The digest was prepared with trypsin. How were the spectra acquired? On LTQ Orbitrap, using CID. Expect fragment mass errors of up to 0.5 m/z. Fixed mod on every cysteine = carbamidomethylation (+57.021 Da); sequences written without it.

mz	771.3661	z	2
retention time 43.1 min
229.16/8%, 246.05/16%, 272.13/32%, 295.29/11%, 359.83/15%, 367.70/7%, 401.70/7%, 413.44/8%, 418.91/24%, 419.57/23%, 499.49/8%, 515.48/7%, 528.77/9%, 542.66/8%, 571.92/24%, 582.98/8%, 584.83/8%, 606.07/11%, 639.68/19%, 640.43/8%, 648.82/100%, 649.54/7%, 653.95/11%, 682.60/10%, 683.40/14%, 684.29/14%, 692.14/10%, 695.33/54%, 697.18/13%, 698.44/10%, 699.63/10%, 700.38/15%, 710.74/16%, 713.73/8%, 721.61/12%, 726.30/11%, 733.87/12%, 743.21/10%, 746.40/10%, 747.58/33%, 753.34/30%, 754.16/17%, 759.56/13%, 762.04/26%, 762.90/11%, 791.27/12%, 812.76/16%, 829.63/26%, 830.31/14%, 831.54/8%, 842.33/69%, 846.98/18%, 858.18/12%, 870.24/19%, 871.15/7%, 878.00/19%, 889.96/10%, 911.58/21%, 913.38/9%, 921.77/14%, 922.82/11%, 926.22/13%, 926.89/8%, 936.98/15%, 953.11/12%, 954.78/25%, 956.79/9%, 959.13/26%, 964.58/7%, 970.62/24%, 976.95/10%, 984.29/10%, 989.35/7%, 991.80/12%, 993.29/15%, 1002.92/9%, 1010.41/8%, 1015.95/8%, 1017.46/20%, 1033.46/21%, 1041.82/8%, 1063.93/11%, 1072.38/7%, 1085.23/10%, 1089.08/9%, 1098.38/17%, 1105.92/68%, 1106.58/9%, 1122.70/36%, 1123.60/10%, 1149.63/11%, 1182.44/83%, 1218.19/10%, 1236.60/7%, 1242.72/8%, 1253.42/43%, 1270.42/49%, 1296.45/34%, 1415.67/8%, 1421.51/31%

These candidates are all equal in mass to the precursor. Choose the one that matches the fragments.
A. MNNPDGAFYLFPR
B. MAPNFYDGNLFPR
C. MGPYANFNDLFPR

Answer: A
Counting the matched b and y ions gives 18 for A, 6 for B and 5 for C.

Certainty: very high, 99%
Fragment annotation: 648.82 [y11++] | 1182.44 [y10] | 842.33 [y6] | 695.33 [y5] | 1270.42 [b11] | 1253.42 [b11-NH3] | 1296.45 [y11] | 272.13 [y2] | 571.92 [b5] | 246.05 [b2] | 993.29 [b9-NH3] | 359.83 [b3] | 1085.23 [y9] | 913.38 [y7] | 229.16 [b2-NH3] | 1010.41 [b9]